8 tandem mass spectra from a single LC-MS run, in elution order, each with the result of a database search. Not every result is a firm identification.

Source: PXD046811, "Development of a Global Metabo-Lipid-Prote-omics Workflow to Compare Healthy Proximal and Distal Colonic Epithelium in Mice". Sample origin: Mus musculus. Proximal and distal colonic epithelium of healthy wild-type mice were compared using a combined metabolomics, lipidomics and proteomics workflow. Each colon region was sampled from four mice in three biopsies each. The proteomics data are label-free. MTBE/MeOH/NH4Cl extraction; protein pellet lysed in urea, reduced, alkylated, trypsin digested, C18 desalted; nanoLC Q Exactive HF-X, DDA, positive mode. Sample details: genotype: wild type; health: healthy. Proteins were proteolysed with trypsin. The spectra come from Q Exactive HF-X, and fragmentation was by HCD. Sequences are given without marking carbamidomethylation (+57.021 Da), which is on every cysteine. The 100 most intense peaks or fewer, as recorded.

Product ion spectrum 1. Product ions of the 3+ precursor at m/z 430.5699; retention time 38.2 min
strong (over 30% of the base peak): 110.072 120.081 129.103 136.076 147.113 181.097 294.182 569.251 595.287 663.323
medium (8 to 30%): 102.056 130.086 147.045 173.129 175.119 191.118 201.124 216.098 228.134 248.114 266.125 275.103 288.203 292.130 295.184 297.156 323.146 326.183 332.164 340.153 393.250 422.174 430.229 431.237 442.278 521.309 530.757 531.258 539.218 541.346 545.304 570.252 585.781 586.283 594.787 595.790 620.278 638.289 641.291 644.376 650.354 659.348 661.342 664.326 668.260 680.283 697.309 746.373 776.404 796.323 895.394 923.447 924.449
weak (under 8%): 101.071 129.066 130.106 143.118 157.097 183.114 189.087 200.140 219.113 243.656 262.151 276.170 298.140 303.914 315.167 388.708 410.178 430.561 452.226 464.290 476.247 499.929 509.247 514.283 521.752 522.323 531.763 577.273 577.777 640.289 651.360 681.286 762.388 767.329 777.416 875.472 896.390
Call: AKNTVIAT(-h2o)GGYGR
Conf.: 0.75
Labelled peaks: 175.119 is y1 +R, 452.226 is y4 +GYG, 509.247 is y5 +G, 663.323 is y7 +AT(-h2o), 332.164 is y7 2+, 776.404 is y8 +I, 388.708 is y8 2+, 875.472 is y9 +V, 200.140 is b2 +AK, 183.114 is b2-NH3, 297.156 is b3-NH3, 136.076 is immonium Y, 664.326 is y7 iso1

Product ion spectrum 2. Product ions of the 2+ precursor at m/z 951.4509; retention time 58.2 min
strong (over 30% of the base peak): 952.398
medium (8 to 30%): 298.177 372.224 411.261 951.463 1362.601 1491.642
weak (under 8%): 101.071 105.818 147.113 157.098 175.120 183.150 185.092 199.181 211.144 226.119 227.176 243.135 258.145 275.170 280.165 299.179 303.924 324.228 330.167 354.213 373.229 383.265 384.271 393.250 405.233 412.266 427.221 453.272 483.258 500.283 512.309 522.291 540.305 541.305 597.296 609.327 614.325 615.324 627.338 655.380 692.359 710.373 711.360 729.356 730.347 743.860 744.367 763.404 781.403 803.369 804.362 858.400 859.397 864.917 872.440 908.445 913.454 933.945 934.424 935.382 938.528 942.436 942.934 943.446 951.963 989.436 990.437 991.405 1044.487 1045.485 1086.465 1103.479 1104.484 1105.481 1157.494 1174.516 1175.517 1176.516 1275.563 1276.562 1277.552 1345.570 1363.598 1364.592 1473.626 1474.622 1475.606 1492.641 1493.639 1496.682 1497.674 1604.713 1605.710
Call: SPLIESTANMEN(deam)NQPQK
Conf.: 0.98
Protein's organism: Mus musculus
Labelled peaks: 147.113 is y1 +K, 275.170 is y2 +Q, 372.224 is y3 +P, 500.283 is y4 +Q, 614.325 is y5 +N, 729.356 is y6 +N(deam), 858.400 is y7 +E, 989.436 is y8 +M, 1103.479 is y9 +N, 1174.516 is y10 +A, 1275.563 is y11 +T, 1362.601 is y12 +S, 1491.642 is y13 +E, 1604.713 is y14 +I, 185.092 is b2 +SP, 298.177 is b3 +L, 411.261 is b4 +I, 540.305 is b5 +E, 627.338 is b6 +S, 913.454 is b9 +TAN, 258.145 is y2-NH3, 354.213 is y3-H2O, 483.258 is y4-NH3, 597.296 is y5-NH3, 1086.465 is y9-NH3, 1157.494 is y10-NH3, 1345.570 is y12-NH3, 1473.626 is y13-H2O, 1474.622 is y13-NH3, 280.165 is b3-H2O, 393.250 is b4-H2O, 522.291 is b5-H2O, 609.327 is b6-H2O, 710.373 is b7-H2O, 781.403 is b8-H2O, 157.098 is a2, 383.265 is a4, 512.309 is a5, 942.436 is p-H2O 2+, 942.934 is p-NH3 2+, 183.150 is int. PL-CO, 199.181 is int. LI-CO, 211.144 is int. PL, 226.119 is int. QP, 227.176 is int. LI, 243.135 is int. IE, 324.228 is int. PLI, 330.167 is int. IES, 453.272 is int. PLIE, 101.071 is immonium Q, 299.179 is b3 iso1, 373.229 is y3 iso1, 384.271 is a4 iso1, 412.266 is b4 iso1, 541.305 is b5 iso1, 615.324 is y5 iso1, 859.397 is y7 iso1, 990.437 is y8 iso1, 1104.484 is y9 iso1, 1105.481 is y9 iso2, 1175.517 is y10 iso1, 1176.516 is y10 iso2, 1276.562 is y11 iso1, 1363.598 is y12 iso1, 1364.592 is y12 iso2, 1492.641 is y13 iso1, 1493.639 is y13 iso2, 1605.710 is y14 iso1

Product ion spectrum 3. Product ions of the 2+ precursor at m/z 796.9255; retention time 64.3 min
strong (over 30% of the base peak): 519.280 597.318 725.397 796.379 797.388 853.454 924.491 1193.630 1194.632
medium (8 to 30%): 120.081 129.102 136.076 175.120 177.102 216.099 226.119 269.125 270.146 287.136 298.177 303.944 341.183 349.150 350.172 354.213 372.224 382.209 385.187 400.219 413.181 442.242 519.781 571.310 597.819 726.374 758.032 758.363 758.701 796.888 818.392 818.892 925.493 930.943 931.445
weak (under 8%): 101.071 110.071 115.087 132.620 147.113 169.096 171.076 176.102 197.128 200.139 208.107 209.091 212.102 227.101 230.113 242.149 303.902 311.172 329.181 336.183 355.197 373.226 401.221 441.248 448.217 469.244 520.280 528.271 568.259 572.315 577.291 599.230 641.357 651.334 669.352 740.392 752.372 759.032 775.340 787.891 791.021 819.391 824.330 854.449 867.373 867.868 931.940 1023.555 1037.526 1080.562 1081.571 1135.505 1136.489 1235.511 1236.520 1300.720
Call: GATGLP(ox)GVAGAP(ox)GLP(ox)GPR
Conf.: 0.70
Labelled peaks: 175.120 is y1 +R, 442.242 is y4 +P(ox)GP, 725.397 is y7 +P(ox)GL, 853.454 is y9 +GA, 924.491 is y10 +A, 1023.555 is y11 +V, 1193.630 is y13 +P(ox)G, 597.318 is y13 2+, 230.113 is b3 +GAT, 287.136 is b4 +G, 400.219 is b5 +L, 669.352 is b8 +P(ox)GV, 740.392 is b9 +A, 212.102 is b3-H2O, 269.125 is b4-H2O, 382.209 is b5-H2O, 101.071 is a2, 372.224 is a5, 270.146 is int. P(ox)GV, 341.183 is int. GLP(ox)G, 355.197 is int. AP(ox)GL, 469.244 is int. P(ox)GVAGA, 373.226 is a5 iso1, 401.221 is b5 iso1, 597.819 is y13 2+ iso1, 925.493 is y10 iso1, 1194.632 is y13 iso1

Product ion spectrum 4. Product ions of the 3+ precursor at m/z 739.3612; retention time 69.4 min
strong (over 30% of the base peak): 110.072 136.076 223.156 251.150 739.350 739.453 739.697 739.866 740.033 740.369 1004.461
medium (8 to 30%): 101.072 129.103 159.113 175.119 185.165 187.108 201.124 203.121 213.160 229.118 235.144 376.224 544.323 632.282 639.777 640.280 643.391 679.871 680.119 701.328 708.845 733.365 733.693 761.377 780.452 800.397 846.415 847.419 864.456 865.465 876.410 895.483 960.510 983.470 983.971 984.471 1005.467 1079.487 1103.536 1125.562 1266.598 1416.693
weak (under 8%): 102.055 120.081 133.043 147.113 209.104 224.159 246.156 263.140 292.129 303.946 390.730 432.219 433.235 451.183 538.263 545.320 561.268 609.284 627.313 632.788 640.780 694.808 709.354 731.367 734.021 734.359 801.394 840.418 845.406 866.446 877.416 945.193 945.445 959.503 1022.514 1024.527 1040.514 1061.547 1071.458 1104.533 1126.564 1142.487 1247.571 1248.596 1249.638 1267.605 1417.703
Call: HIDTAYVYQTEN(deam)HVGQAIR
Conf.: 0.99
Protein's organism: Mus musculus
Labelled peaks: 175.119 is y1 +R, 544.323 is y5, 643.391 is y6 +V, 780.452 is y7 +H, 390.730 is y7 2+, 895.483 is y8 +N(deam), 1024.527 is y9 +E, 1125.562 is y10 +T, 627.313 is y11 2+ +Q, 1416.693 is y12 +Y, 708.845 is y12 2+, 983.470 is y17 2+, 251.150 is b2 +HI, 538.263 is b5 +DTA, 701.328 is b6 +Y, 800.397 is b7 +V, 945.445 is b8-H2O, 223.156 is a2, 733.365 is p-H2O 3+, 451.183 is int. DTAY, 101.072 is immonium Q, 102.055 is immonium E, 110.072 is immonium H, 136.076 is immonium Y, 224.159 is a2 iso1, 733.693 is p-H2O 3+ iso1, 734.021 is p-H2O 3+ iso2, 734.359 is p-H2O 3+ iso3, 801.394 is b7 iso1, 983.971 is y17 2+ iso1, 984.471 is y17 2+ iso2, 1126.564 is y10 iso1, 1417.703 is y12 iso1

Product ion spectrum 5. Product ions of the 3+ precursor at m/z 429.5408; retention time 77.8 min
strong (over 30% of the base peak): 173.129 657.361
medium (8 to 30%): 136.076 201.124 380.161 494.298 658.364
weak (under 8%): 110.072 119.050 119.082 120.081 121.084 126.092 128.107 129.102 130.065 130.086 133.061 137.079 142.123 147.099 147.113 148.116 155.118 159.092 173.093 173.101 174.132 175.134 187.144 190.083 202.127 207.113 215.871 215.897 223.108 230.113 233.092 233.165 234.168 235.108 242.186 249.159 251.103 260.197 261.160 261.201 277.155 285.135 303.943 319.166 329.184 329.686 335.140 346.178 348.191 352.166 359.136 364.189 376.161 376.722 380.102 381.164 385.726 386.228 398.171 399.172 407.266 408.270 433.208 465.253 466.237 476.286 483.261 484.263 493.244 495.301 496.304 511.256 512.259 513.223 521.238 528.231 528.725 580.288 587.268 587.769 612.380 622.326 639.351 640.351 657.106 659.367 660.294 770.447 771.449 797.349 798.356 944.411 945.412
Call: LTQFHFHWGN
Conf.: 0.50
Labelled peaks: 133.061 is y1 +N, 190.083 is y2 +G, 376.161 is y3 +W, 513.223 is y4 +H, 660.294 is y5 +F, 797.349 is y6 +H, 944.411 is y7 +F, 587.268 is y9 2+ +TQ, 359.136 is y3-NH3, 528.231 is y8-NH3 2+, 187.144 is a2, 110.072 is immonium H, 120.081 is immonium F, 159.092 is immonium W, 121.084 is immonium F iso1, 587.769 is y9 2+ iso1, 945.412 is y7 iso1

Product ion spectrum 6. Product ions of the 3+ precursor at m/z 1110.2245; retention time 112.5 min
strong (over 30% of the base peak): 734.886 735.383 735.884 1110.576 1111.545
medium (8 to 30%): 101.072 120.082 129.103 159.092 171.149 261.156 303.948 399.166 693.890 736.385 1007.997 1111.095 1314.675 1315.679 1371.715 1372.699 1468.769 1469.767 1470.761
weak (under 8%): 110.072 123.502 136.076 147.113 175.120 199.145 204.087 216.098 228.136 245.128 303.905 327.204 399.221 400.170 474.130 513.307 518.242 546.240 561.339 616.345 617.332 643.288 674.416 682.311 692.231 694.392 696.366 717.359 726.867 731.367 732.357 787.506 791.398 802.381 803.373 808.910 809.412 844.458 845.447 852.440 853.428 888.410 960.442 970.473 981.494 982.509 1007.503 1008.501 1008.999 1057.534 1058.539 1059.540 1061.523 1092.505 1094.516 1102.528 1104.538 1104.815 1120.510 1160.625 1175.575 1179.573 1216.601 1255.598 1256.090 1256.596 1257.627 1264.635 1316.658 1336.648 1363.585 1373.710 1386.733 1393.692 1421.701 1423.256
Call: VVQCSDLGLDKVPWDFPPDTTLLDLQN(deam)NK
Conf.: 0.80
Alternatives: VVQCSDLGLDKVPWDFPPDTTLLDLQ(deam)NNK (0.10); VVQCSDLGLDKVPWDFPPDTTLLDLQNN(deam)K (0.05)
Protein's organism: Mus musculus
Labelled peaks, taking the likeliest candidate: 147.113 is y1 +K, 261.156 is y2 +N, 617.332 is y5 +LQN(deam), 732.357 is y6 +D, 845.447 is y7 +L, 1160.625 is y10 +TTL, 1372.699 is y12 +PD, 1469.767 is y13 +P, 735.383 is y13 2+, 808.910 is y14 2+ +F, 1007.997 is y17 2+ +PWD, 1057.534 is y18 2+ +V, 1421.701 is y25 2+, 199.145 is b2 +VV, 327.204 is b3 +Q, 802.381 is b7, 1314.675 is b12, 129.103 is y1-H2O, 1257.627 is y11-H2O, 726.867 is y13-NH3 2+, 970.473 is b17-NH3 2+, 171.149 is a2, 1104.538 is p-NH3 3+, 399.166 is int. PWD, 546.240 is int. PWDF, 643.288 is int. PWDFP, 101.072 is immonium Q, 120.082 is immonium F, 159.092 is immonium W, 400.170 is int. PWD iso1, 735.884 is y13 2+ iso1, 736.385 is y13 2+ iso2, 809.412 is y14 2+ iso1, 1008.501 is y17 2+ iso1, 1008.999 is y17 2+ iso2, 1315.679 is b12 iso1, 1373.710 is y12 iso1, 1470.761 is y13 iso1

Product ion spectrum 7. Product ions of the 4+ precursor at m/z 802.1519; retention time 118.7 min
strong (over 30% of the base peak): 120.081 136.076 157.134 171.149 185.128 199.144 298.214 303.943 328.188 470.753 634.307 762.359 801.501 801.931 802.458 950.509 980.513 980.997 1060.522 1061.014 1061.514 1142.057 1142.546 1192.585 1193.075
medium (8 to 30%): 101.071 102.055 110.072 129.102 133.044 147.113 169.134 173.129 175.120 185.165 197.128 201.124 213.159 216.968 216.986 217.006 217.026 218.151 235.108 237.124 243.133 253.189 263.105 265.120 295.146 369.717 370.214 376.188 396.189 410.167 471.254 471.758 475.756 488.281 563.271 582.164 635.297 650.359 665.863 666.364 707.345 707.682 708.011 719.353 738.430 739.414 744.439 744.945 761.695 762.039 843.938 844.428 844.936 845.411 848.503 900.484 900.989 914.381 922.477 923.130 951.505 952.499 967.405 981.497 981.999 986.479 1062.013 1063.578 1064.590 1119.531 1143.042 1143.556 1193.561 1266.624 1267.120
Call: VVVLDFFTYCCINCIHVLPDLHALER picked at isotope +2
Conf.: 0.99
Protein's organism: Mus musculus
Labelled peaks: 175.120 is y1 +R, 488.281 is y4 +ALE, 738.430 is y6 +LH, 369.717 is y6 2+, 950.509 is y8 +PD, 475.756 is y8 2+, 1063.578 is y9 +L, 650.359 is y11 2+ +HV, 843.938 is y14 2+ +NCI, 900.484 is y15 2+ +I, 980.513 is y16 2+ +C, 1060.522 is y17 2+ +C, 707.345 is y17 3+, 1142.057 is y18 2+ +Y, 761.695 is y18 3+, 1192.585 is y19 2+ +T, 199.144 is b2 +VV, 298.214 is b3 +V, 171.149 is a2, 328.188 is int. VLD, 376.188 is int. LDF, 102.055 is immonium E, 110.072 is immonium H, 120.081 is immonium F, 133.044 is immonium C(cam), 136.076 is immonium Y, 707.682 is y17 3+ iso1, 708.011 is y17 3+ iso2, 900.989 is y15 2+ iso1, 951.505 is y8 iso1, 1064.590 is y9 iso1

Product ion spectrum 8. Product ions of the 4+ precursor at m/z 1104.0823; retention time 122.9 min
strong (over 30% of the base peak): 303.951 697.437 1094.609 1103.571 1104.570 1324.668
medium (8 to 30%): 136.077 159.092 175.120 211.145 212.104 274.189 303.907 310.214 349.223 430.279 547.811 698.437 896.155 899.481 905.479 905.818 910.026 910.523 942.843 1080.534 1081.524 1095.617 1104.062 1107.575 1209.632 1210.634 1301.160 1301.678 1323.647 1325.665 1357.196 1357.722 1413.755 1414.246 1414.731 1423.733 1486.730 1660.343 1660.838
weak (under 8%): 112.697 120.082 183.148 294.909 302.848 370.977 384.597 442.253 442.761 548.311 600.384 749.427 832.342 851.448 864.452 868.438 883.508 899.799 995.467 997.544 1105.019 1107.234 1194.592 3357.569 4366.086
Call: LPVLTCTLQLREEFKQEVEGTAGLLYVDDPNWPGIGVVR picked at isotope +1
Conf.: 0.35
Alternatives: LPVLTCTLQ(deam)LREEFKQEVEGTAGLLYVDDPNWPGIGVVR (0.30); LPVLTCTLQLREEFKQ(deam)EVEGTAGLLYVDDPNWPGIGVVR (0.20)
Protein's organism: Mus musculus
Labelled peaks, taking the likeliest candidate: 175.120 is y1 +R, 274.189 is y2 +V, 430.279 is y4 +GV, 600.384 is y6 +GI, 697.437 is y7 +P, 349.223 is y7 2+, 883.508 is y8 +W, 1094.609 is y10 +PN, 547.811 is y10 2+, 1209.632 is y11 +D, 1324.668 is y12 +D, 1423.733 is y13 +V, 211.145 is b2 +LP, 310.214 is b3 +V, 1413.755 is b25 2+, 942.843 is b25 3+, 183.148 is a2, 212.104 is int. PN, 120.082 is immonium F, 136.077 is immonium Y, 159.092 is immonium W, 548.311 is y10 2+ iso1, 698.437 is y7 iso1, 1095.617 is y10 iso1, 1210.634 is y11 iso1, 1325.665 is y12 iso1, 1414.246 is b25 2+ iso1